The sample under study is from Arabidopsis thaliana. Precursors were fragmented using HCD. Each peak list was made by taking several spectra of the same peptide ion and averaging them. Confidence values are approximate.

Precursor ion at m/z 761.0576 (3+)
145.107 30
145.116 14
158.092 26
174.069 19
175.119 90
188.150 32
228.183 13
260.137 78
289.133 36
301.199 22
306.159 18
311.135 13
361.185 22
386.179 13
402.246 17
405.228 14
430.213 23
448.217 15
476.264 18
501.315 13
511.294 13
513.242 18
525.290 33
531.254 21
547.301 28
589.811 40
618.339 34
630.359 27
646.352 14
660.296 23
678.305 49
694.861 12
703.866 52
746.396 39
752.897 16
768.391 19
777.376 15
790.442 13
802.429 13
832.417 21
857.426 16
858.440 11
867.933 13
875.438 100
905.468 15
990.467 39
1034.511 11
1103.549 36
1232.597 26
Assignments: 145.107 whole tag | 158.092 y1-NH3 | 175.119 y1 | 260.137 b1 | 289.133 y2-NH3 | 306.159 y2 | 361.185 b2 | 402.246 internal-K[+144.1021]E | 405.228 y3 | 448.217 b3 | 476.264 y4 | 501.315 internal-EVK[+144.1021] | 525.290 b7²⁺ | 531.254 b4-H2O | 547.301 y5 | 589.811 b8²⁺ | 618.339 y6 | 630.359 internal-EVK[+144.1021]E | 646.352 b9²⁺ | 660.296 b5-H2O | 678.305 b5 | 694.861 b10-H2O²⁺ | 703.866 b10²⁺ | 746.396 y7 | 752.897 y12²⁺ | 768.391 b11²⁺ | 777.376 b6 | 802.429 y13²⁺ | 832.417 b12²⁺ | 857.426 y8-H2O | 858.440 y8-H2O iso1 | 867.933 b13²⁺ | 875.438 y8 | 990.467 y9 | 1103.549 y10 | 1232.597 y11
First choice: [+144.1021]-DTSTEVK[+144.1021]ELDEQAAAVMR
Conf.: 0.99
Modified residues: an iTRAQ 4-plex tag on the N-terminus and an iTRAQ 4-plex tag on K7; Chemical formula: C89[13C]6H161N25[15N]2O35S; Calculated mass: 2280.1511 Da; Intensity explained: 83%; Residues whose order the peaks leave open: T4-E5